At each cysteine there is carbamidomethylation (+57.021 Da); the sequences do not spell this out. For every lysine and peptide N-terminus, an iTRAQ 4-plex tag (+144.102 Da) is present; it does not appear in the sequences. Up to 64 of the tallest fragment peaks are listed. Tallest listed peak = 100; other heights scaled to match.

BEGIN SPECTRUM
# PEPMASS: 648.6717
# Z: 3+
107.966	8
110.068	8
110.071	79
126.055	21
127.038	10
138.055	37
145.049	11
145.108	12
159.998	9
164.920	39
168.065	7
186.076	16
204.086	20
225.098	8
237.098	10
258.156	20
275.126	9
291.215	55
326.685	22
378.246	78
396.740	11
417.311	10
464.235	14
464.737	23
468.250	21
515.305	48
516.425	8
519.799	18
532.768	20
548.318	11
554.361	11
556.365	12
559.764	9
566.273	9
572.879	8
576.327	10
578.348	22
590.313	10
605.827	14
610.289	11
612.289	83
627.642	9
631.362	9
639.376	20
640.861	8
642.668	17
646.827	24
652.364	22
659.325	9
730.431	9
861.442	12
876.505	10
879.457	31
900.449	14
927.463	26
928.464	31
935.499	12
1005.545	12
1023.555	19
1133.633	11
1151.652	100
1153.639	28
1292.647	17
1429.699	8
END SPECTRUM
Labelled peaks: 291.215 [y1], 378.246 [y2], 515.305 [y3], 258.156 [y3(2+)], 652.364 [y4], 326.685 [y4(2+)], 554.361 [b2], 935.499 [b5], 468.250 [b5(2+)], 532.768 [b6(2+)], 1292.647 [b8], 646.827 [b8(2+)], 1429.699 [b9], 642.668 [p-H2O(3+)], 110.071 [Imm-H], 145.108 [cleaved tag]
Best match: KHHEDEIDHHSK (confidence 99%)
Modifications: only the fixed ones; Precursor error: -2.2 ppm; Intensity explained: 35%; Bond coverage: 7 of 11; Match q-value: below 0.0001; Source protein: ATPase inhibitor, mitochondrial (Atp5if1, O35143); Protein positions: 72-83; Protein's organism: Mus musculus; Order not fixed by the main ion series: K1-H2, H3-D5, I7-D8

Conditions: Biological source: Mus musculus. Conditions of this sample: material: sperm; itraq mix: Cmtm4 knockout and wild type. Enzyme used for proteolysis: trypsin. Instrument for these spectra: Q Exactive.